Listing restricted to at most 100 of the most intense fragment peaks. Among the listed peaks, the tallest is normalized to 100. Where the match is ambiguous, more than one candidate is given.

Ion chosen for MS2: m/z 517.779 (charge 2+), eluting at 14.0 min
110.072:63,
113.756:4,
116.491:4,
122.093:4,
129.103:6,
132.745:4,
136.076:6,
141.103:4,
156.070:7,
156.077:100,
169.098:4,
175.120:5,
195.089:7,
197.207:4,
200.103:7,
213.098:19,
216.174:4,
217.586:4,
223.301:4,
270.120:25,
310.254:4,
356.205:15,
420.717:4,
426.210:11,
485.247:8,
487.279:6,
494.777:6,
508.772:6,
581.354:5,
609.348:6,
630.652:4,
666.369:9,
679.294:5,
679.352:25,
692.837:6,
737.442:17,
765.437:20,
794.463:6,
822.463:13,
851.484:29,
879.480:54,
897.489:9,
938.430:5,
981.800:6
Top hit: AQRPGVGVGGH
How sure: 99%
PTMs: none
Calculated mass: 1033.5417 Da
Backbone bonds with an ion: 7 of 10
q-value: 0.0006
Protein: Pyruvate dehydrogenase E1 component (aceE, P9WIS9)
Taxon: Mycobacterium tuberculosis
Peptide ends: one end was not made by the enzyme
What each peak is: H immonium at 110.072, y1 at 156.077, y2-H2O at 195.089, b2 at 200.103, y2 at 213.098, y3 at 270.120, b3 at 356.205, y5 at 426.210, precursor-H2O^2 at 508.772, a6 at 581.354, b6 at 609.348, b7 at 666.369, y8 at 679.352, a8 at 737.442, b8 at 765.437, a9 at 794.463, b9 at 822.463, a10 at 851.484, b10 at 879.480

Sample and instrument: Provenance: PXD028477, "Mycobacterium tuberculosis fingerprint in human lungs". Species in the dataset: Homo sapiens and Mycobacterium tuberculosis H37Rv. The protease here was trypsin. Measured on Q Exactive HF-X.